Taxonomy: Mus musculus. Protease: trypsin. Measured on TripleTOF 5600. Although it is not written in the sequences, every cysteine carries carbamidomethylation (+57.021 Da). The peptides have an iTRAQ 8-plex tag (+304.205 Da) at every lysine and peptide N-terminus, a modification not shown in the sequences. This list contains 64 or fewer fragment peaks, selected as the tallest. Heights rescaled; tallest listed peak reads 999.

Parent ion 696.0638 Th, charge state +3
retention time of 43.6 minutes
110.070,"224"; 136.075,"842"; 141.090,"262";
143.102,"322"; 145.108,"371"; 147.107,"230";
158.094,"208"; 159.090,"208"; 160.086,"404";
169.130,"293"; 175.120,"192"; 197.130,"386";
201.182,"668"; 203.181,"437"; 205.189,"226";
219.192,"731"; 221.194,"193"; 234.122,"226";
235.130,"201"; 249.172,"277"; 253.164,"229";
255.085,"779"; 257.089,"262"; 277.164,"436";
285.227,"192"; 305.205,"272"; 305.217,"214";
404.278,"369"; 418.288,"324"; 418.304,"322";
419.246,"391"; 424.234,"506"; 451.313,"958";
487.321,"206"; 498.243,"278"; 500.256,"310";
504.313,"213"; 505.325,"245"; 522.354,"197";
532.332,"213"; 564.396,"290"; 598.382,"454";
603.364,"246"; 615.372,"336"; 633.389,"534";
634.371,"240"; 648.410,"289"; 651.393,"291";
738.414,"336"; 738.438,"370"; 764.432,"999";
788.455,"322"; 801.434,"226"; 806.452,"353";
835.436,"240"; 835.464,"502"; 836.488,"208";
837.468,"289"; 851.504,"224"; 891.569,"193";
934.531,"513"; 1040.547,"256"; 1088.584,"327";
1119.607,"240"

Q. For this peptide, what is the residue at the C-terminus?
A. It is lysine (K).

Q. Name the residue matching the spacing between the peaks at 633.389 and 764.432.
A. Difference 131.043, in line with methionine (M) (residue mass 131.040).

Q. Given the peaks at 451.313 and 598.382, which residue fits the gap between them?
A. The distance between the peaks is 147.069, which fits the residue mass of phenylalanine (F), 147.068.

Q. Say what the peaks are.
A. 451.313 (y1), 598.382 (y2), 418.304 (b1), 505.325 (b2), 633.389 (b3), 764.432 (b4), 835.464 (b5), 934.531 (b6), 1119.607 (b8), 836.488 (y4-H2O), 837.468 (y4-NH3), 419.246 (y4-NH3++), 487.321 (b2-H2O), 615.372 (b3-H2O)

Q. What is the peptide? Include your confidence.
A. {"LSQMAVQGLQQFK": "confident"}

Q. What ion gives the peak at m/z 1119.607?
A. m/z 1119.607 is labelled b8, which refers to the first 8 residues (LSQMAVQG), charge 1+.

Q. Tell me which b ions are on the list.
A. b1, b2, b3, b4, b5, b6 and b8.

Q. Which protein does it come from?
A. Translocation protein SEC63 homolog (Sec63, Q8VHE0), residues 369 to 381.